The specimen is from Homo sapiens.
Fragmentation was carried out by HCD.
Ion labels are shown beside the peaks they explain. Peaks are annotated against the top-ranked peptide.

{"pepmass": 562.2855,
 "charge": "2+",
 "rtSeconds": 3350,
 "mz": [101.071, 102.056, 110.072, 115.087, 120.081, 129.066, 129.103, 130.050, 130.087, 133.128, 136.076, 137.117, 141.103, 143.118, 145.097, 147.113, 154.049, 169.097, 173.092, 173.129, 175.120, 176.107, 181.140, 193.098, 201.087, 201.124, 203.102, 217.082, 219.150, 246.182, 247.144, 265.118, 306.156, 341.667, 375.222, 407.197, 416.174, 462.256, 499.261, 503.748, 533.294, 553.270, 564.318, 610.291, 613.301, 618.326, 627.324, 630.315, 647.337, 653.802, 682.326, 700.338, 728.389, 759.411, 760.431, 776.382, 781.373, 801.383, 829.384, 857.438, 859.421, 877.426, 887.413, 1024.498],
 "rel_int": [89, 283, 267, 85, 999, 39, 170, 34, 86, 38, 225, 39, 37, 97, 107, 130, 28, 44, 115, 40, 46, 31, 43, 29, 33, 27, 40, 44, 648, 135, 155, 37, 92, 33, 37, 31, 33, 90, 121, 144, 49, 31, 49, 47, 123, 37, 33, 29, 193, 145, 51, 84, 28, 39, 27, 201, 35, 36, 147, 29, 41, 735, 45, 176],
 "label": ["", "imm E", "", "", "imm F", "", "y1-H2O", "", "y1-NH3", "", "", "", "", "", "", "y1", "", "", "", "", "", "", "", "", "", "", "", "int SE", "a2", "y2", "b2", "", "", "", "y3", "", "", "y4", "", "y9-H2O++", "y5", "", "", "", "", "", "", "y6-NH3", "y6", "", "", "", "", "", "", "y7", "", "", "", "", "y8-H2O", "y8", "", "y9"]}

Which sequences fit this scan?
1. VFTENASEVK [0.99]

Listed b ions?
b2.

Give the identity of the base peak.
m/z 120.081, ion imm F, the immonium ion of phenylalanine.